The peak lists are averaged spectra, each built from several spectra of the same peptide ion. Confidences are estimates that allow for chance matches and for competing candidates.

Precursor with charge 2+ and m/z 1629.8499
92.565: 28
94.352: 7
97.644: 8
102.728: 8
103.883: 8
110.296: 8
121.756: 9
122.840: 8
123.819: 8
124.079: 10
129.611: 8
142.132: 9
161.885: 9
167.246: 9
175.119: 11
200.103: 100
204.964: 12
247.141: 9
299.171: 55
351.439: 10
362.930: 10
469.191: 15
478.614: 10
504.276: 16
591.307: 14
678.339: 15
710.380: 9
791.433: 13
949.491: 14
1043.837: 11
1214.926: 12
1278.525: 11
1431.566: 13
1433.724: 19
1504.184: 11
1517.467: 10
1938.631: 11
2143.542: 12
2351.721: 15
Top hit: AQVINTN(+0.98)SLSLITQNNINKNQSALSSSIER (prob. 25%) / AQVIN(+0.98)TNSLSLITQNNINKNQSALSSSIER (prob. 25%) / AQVINTNSLSLITQN(+0.98)NINKNQSALSSSIER (prob. 20%) / AQVINTNSLSLITQNN(+0.98)INKNQSALSSSIER (prob. 20%)
From protein: Flagellin (fliC, P04949)
Explained peaks under the best match: y1 = 175.119 | b2 = 200.103 | b3 = 299.171 | y4 = 504.276 | y5 = 591.307 | y6 = 678.339 | y7 = 791.433 | y9 = 949.491 | y13 = 1433.724

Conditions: Sampled organism(s): Escherichia coli. The data were collected using HCD fragmentation.